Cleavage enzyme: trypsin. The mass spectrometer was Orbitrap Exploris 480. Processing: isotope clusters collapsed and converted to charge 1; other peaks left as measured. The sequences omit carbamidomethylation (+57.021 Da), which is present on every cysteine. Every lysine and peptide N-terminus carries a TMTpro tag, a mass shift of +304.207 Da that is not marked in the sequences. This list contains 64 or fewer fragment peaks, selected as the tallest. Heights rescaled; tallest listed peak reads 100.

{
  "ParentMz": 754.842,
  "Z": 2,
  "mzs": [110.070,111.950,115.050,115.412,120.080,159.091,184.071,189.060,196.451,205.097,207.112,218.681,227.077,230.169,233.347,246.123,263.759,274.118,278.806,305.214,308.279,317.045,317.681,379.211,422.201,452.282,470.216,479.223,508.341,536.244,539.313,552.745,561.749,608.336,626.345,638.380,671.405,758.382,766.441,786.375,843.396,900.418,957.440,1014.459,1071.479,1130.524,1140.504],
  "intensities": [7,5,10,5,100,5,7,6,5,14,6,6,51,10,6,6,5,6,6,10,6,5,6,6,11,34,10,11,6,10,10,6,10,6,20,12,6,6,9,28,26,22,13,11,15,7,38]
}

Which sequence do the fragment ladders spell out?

In neutral form, the 2+ precursor at m/z 754.842 has a mass of 1507.669 Da.

b series, reading in from the N-terminus, initial value a proton (1.007):
b1 452.282: +451.275 = F with the terminal +304.21
b2 539.313: +87.031 = S
b3 626.345: +87.032 = S
b4 786.375: +160.030 = C(+57.02)
b5 843.396: +57.021 = G
b6 900.418: +57.022 = G
b7 957.440: +57.022 = G
b8 1014.459: +57.019 = G
b9 1071.479: +57.020 = G
Gap from the last b ion to MH+ - H2O: 419.19 = a gap that this step does not resolve

Sequence with mass gaps: FSSCGGGGG[419.19 Da].

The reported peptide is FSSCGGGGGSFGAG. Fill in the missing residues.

Gap 419.19 -> SFGAG (419.180)
Calculated mass 1507.669 Da; observed 1507.669 Da.

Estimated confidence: 99%
Ion assignments:
115.050  int. GG
120.080  immonium F
205.097  int. FG
305.214  cleaved tag
452.282  b1
539.313  b2
608.336  b3-H2O
626.345  b3
758.382  a4
786.375  b4
843.396  b5
900.418  b6
957.440  b7
1014.459  b8
1071.479  b9
1140.504  b10-H2O